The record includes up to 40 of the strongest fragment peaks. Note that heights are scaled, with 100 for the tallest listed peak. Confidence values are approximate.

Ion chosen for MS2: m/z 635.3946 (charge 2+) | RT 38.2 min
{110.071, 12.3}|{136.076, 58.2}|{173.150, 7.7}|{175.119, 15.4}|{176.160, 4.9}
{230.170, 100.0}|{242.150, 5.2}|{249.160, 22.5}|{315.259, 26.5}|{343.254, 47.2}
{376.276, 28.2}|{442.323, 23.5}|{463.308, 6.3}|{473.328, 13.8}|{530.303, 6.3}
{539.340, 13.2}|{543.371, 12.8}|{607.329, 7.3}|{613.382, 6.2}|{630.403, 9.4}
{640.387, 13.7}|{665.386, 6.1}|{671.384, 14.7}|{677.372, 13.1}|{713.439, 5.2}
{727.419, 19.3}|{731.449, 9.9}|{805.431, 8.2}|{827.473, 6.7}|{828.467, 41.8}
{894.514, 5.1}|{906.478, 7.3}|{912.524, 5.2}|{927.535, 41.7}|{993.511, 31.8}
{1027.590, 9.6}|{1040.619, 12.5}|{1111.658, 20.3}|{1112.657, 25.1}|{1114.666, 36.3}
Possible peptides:
1) [TMT6plex]-IVTSTYK[TMT6plex], probability 99%
Modifications: a TMT 6/10/11-plex tag on the N-terminus and a TMT 6/10/11-plex tag on K7
Monoisotopic mass: 1268.7746 Da
Error: +0.1 ppm
Share of listed intensity explained: 60%
Species: Mus musculus
Precursor neutral mass: 1268.775 Da
Residues whose order the peaks leave open: none
Fragment assignments: 136.076 immonium Y, 230.170 cleaved tag, 315.259 a1, 343.254 b1, 376.276 y1, 442.323 b2, 539.340 y2, 543.371 b3, 630.403 b4, 640.387 y3, 713.439 b5-H2O, 727.419 y4, 731.449 b5, 828.467 y5, 894.514 b6, 927.535 y6

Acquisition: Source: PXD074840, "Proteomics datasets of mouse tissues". The origin of the sample is Mus musculus. Proteolysis was carried out with trypsin. Spectra from Orbitrap Exploris 240, fragmentation method HCD.